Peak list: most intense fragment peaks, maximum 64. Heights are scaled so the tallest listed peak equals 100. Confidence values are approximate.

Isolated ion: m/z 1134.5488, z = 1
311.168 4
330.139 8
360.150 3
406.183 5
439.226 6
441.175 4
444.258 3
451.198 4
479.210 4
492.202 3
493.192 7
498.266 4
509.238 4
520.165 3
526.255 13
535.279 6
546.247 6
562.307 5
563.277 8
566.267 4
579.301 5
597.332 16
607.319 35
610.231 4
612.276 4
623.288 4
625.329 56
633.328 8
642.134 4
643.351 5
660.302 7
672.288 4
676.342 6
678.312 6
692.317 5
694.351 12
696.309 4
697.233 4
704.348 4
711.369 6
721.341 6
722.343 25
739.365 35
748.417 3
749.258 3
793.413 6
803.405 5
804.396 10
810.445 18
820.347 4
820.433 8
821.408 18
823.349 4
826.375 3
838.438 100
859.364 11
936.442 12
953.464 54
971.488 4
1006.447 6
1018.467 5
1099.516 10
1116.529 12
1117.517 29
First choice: KFYSVNVDY
Assignment confidence: 99%
Not ruled out: none
Modified residues: none | Elemental formula: C54H75N11O16 | Calculated monoisotopic mass: 1133.5393 Da | Error: +1.9 ppm | Share of listed intensity explained: 71% | Bond coverage: 8 of 8 | Taxon: Homo sapiens | Order not shown by the fragments: none
Ions assigned: 838.44 -> b7, 625.33 -> b5, 953.46 -> b8, 739.37 -> b6, 607.32 -> b5-18, 1117.52 -> parent-17, 722.34 -> b6-17, 821.41 -> b7-17, 810.45 -> a7, 597.33 -> a5, 526.26 -> b4, 1116.53 -> parent-18, 936.44 -> b8-17, 859.36 -> y7, 820.43 -> b7-18, 493.19 -> y4-17, 711.37 -> a6, 721.34 -> b6-18, 678.31 -> y6-18, 1006.45 -> y8, 439.23 -> b3, 696.31 -> y6, 498.27 -> a4, 509.24 -> b4-17, 492.20 -> y4-18

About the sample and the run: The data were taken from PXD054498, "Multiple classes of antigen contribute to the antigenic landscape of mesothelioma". Sample from Homo sapiens. Sample conditions: material: pleural effusion cells; clinical group: epithelioid malignant pleural mesothelioma; extract: HLA class I peptides (W6/32 immunoprecipitation). Proteolytic digestion was not part of the sample preparation. For these measurements the instrument was Bruker Daltonics timsTOF series.